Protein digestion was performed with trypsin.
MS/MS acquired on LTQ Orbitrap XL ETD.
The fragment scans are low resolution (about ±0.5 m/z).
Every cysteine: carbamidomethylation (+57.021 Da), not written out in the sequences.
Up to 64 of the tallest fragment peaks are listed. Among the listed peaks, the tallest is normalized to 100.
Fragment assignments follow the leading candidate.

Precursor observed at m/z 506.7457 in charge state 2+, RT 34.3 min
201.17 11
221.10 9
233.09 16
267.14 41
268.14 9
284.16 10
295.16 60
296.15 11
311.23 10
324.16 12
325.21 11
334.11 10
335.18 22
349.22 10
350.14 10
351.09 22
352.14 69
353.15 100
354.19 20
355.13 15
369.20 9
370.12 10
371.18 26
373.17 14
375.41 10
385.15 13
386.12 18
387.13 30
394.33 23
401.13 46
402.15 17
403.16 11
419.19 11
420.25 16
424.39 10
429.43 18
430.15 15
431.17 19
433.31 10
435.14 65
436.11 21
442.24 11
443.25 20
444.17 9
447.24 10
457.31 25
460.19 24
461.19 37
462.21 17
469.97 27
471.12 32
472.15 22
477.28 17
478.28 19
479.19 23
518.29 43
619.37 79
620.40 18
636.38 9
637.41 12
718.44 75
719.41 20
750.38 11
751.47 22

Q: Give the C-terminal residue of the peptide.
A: Arginine, written R.

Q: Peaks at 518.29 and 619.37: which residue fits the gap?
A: They sit 101.08 apart, and that matches threonine (T) (residue mass 101.05).

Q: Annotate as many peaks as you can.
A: 267.14 [a2]; 295.16 [b2]; 394.33 [b3]; 443.25 [y4-H2O]; 461.19 [y4]; 477.28 [b4-H2O]; 518.29 [y5]; 619.37 [y6]; 620.40 [y6 13C]; 718.44 [y7]; 719.41 [y7 13C]

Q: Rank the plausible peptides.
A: FFVTGGNDR
Confidence: 99%
Runners-up: none close